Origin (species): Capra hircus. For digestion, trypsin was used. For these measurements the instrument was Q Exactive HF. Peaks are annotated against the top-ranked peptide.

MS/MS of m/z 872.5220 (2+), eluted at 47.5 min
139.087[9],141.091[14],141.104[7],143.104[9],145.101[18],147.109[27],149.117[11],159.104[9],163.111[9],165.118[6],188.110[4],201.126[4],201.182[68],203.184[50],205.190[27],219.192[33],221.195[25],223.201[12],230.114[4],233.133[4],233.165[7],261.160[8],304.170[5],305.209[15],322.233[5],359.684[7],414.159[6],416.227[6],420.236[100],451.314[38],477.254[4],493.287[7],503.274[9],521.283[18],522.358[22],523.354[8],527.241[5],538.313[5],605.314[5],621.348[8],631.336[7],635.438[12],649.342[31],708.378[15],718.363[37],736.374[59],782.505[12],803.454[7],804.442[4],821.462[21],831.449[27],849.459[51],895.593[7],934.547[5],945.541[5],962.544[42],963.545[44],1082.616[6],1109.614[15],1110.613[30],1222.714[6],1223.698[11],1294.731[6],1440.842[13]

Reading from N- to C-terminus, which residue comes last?
Lysine, written K.

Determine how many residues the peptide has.
10 residues long.

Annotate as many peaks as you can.
420.236 = b1, 736.374 = b4, 849.459 = b5, 963.545 = b6 isotope, 962.544 = b6, 451.314 = y1, 718.363 = b4-18, 649.342 = b3, 831.449 = b5-18, 522.358 = y2, 821.462 = a5, 521.283 = b2, 1109.614 = b7, 305.209 = cleaved tag, 708.378 = a4, 635.438 = y3, 782.505 = y4, 503.274 = b2-18, 621.348 = a3, 261.160 = int(IF), 895.593 = y5, 631.336 = b3-18, 233.165 = int(IF-28), 493.287 = a2, 1222.714 = b8, 934.547 = a6, 230.114 = int(TQ)

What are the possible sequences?
1. (+304.21)-DTQSIIFLAK(+304.21) [0.99]

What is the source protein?
Serpin domain-containing protein (A0A8C2R648), residues 468 to 477 (other genes whose proteins hold it: 2).